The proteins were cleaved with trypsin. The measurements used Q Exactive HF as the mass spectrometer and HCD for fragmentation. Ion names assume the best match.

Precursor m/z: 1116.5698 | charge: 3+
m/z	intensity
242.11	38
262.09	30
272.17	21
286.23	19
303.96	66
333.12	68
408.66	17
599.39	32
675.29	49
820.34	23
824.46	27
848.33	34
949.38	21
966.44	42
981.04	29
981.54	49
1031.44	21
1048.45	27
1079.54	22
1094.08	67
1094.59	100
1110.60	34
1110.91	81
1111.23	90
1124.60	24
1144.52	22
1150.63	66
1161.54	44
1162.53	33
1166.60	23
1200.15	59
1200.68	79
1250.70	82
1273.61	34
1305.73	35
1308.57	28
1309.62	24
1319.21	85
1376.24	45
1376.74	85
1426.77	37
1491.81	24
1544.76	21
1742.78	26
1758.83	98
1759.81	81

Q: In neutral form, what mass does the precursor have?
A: First m/z − 1.00728, then × 3: 3346.688 Da.

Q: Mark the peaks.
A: 272.17 y2, 599.39 y5, 1305.73 y11, 1491.81 y12, 824.46 y13++, 981.04 y16++, 1094.08 y18++, 1150.63 y19++, 1200.15 y20++, 1250.70 y21++, 1319.21 y22++, 1376.24 y23++, 1426.77 y24++, 262.09 b2, 333.12 b3, 848.33 b7, 949.38 b8, 1048.45 b9, 1161.54 b10, 1031.44 b9-NH3, 1144.52 b10-NH3, 820.34 a7, 1110.91 prec-NH3+++, 981.54 y16++ 13C, 1094.59 y18++ 13C, 1376.74 y23++ 13C

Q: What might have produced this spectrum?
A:
1. TC[Carbamidomethyl]AYTNHTVLPEALERWPVHLMETLLPR, 0.99

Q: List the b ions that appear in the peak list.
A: b2, b3, b7, b8, b9 and b10.

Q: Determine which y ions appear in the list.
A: y2, y5, y11, y12, y13, y16, y18, y19, y20, y21, y22, y23 and y24.

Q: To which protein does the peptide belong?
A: Glycogen phosphorylase, muscle form (Pygm, Q9WUB3), residues 372 to 399.

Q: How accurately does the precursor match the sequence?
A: m/z calculated: 1116.5724. Resulting error: -2.4 ppm.